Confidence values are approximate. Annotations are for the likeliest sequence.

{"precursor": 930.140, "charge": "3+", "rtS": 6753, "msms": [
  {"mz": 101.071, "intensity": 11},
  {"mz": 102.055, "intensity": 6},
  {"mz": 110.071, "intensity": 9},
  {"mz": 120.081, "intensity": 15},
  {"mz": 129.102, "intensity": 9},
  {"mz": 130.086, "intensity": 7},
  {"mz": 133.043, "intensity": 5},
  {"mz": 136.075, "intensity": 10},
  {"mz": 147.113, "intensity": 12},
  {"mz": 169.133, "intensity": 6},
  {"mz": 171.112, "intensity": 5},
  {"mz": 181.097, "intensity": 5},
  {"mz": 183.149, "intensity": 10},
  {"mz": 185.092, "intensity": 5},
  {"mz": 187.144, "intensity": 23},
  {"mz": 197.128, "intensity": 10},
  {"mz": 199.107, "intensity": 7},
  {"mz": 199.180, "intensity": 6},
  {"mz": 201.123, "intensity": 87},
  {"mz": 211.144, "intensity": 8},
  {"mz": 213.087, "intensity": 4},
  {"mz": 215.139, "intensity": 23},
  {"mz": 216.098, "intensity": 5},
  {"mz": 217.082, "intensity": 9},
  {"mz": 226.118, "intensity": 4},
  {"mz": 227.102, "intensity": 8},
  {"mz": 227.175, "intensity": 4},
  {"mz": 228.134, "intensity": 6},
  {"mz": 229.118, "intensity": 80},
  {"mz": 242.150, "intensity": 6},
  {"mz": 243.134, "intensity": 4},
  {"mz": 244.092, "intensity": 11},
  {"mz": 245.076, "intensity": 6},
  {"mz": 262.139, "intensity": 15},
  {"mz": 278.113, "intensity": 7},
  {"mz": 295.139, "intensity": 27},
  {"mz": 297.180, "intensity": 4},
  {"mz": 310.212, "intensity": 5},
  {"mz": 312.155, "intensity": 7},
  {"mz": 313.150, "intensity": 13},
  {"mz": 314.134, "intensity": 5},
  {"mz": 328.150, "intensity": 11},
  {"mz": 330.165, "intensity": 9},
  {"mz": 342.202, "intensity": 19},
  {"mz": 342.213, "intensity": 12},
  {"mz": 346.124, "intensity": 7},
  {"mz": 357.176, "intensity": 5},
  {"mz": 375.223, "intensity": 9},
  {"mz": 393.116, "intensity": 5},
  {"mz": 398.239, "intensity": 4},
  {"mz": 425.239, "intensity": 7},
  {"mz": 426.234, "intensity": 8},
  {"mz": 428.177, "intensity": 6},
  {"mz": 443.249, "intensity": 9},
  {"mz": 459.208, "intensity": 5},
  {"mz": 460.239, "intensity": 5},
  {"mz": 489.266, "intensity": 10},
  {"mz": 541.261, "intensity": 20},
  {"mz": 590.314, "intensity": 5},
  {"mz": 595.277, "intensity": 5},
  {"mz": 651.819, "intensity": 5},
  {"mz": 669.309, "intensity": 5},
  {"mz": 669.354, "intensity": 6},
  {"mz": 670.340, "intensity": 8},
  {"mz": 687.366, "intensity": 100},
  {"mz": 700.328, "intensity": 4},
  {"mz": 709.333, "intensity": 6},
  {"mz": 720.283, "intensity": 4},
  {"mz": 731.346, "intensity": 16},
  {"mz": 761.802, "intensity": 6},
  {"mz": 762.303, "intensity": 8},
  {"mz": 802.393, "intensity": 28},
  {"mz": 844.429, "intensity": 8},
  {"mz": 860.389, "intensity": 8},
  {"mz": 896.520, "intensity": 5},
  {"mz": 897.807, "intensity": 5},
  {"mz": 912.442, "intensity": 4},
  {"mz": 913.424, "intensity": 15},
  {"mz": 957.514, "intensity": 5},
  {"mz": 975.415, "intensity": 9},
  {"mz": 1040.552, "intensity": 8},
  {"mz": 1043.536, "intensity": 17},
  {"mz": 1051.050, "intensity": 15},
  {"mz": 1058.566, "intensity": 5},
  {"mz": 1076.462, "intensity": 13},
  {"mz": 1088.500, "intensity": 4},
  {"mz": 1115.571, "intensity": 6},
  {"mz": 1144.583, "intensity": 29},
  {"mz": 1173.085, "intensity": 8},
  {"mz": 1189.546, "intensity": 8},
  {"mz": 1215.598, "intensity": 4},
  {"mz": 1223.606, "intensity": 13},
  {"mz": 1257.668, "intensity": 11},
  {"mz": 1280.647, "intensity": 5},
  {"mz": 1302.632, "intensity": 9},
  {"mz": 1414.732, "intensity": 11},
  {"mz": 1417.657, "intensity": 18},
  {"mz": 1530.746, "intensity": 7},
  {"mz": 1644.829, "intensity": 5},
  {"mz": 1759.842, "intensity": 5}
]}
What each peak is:
ion	m/z
imm. Q	101.071
imm. E	102.055
imm. F	120.081
y1-H2O	129.102
y1-NH3	130.086
y1	147.113
PT-CO internal	171.112
PT-H2O internal	181.097
DP-CO internal	185.092
LT-CO internal	187.144
LT-H2O internal	197.128
PT internal	199.107
LL-CO internal	199.180
a2	201.123
DP internal	213.087
LT internal	215.139
TN internal	216.098
TD internal	217.082
EP internal	227.102
LL internal	227.175
NL internal	228.134
b2	229.118
LQ internal	242.150
QD internal	244.092
DE internal	245.076
y2	262.139
PTN-H2O internal	295.139
LTD-H2O internal	312.155
PTN internal	313.150
DPT internal	314.134
LTD internal	330.165
b3	342.202
TDE internal	346.124
QDI internal	357.176
y3	375.223
b4-H2O	425.239
PTNL internal	426.234
DPTN internal	428.177
b4	443.249
LTDE internal	459.208
y4	489.266
PTNLD internal	541.261
y5	590.314
b11(2+)	651.819
b6-H2O	669.309
y6-H2O	669.354
y6-NH3	670.340
y6	687.366
b12-H2O(2+)	700.328
b12(2+)	709.333
PFSRQD internal	731.346
y7	802.393
y8-H2O	912.442
b8-H2O	913.424
y9	1043.536
y18(2+)	1051.050
y19(2+)	1115.571
y10	1144.583
y20(2+)	1173.085
y21(2+)	1223.606
y11	1257.668
b11	1302.632
b12	1417.657
b13	1530.746
Sequence: DLLTDEPFSRQDIITLQDPTNLDK via the M+1 peak
Match probability: 0.90
Not ruled out: n/a
Modified residues: none
Formula: C121H195N31O44
Theoretical neutral mass: 2786.3974 Da
Share of listed intensity explained: 78%
Backbone bonds with an ion: 17 of 23
Protein: RING-type E3 ubiquitin-protein ligase PPIL2 (PPIL2, Q13356)
Protein's organism: Homo sapiens
Order taken from the database: D1-L2, P7-Q11, L16-Q17

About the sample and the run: Sample organism: Homo sapiens. Recorded for this sample: material: T lymphocyte nuclei; extract: TiO2 phosphopeptide enrichment; silac mix: resting vs IL-2 stimulated 5 min. Cleavage enzyme: trypsin. Fragmentation was done with HCD.